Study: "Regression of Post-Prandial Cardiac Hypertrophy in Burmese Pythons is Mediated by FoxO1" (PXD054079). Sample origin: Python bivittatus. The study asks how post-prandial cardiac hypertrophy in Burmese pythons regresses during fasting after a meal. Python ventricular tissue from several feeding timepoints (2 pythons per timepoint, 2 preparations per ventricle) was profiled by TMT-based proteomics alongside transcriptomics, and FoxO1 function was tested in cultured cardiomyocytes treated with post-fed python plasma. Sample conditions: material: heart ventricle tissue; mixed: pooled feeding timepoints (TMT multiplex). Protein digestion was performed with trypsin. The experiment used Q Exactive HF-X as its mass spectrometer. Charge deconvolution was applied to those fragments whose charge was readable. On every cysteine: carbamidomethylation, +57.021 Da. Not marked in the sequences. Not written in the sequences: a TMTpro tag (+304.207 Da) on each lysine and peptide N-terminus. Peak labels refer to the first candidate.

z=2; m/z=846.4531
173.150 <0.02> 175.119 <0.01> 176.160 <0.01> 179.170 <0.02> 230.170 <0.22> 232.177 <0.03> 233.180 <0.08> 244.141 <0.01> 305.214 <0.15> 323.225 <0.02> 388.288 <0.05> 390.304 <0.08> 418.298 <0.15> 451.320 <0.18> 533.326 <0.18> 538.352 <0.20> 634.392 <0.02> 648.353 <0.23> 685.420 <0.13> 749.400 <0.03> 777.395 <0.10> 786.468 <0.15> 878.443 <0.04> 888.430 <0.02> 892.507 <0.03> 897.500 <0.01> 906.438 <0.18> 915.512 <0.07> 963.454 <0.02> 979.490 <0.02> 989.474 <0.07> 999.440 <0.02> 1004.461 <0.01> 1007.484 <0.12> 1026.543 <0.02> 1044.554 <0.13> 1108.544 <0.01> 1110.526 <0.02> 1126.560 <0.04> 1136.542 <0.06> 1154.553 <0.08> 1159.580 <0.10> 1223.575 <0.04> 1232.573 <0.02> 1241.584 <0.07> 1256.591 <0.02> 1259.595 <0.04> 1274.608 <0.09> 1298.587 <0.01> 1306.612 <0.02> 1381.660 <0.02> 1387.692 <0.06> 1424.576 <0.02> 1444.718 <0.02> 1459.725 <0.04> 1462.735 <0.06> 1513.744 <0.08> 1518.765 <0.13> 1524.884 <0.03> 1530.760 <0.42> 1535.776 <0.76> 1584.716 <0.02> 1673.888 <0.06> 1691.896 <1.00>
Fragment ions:
| m/z | ion |
|---|---|
| 451.320 | y1 |
| 538.352 | y2 |
| 685.420 | y3 |
| 786.468 | y4 |
| 915.512 | y5 |
| 1044.554 | y6 |
| 1159.580 | y7 |
| 1274.608 | y8 |
| 418.298 | b1 |
| 533.326 | b2 |
| 648.353 | b3 |
| 777.395 | b4 |
| 906.438 | b5 |
| 1007.484 | b6 |
| 1154.553 | b7 |
| 1241.584 | b8 |
| 897.500 | y5-H2O |
| 1026.543 | y6-H2O |
| 1256.591 | y8-H2O |
| 888.430 | b5-H2O |
| 989.474 | b6-H2O |
| 1136.542 | b7-H2O |
| 1223.575 | b8-H2O |
| 390.304 | a1 |
| 749.400 | a4 |
| 878.443 | a5 |
| 979.490 | a6 |
| 1126.560 | a7 |
| 1691.896 | parent |
| 305.214 | intact tag |
Peptide call: LDDEETFSK (high)
Calculated monoisotopic mass: 1690.8911 Da
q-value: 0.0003
Protein's organism: Python bivittatus
Neutral mass: 1690.892 Da
Stretches of unproven order: none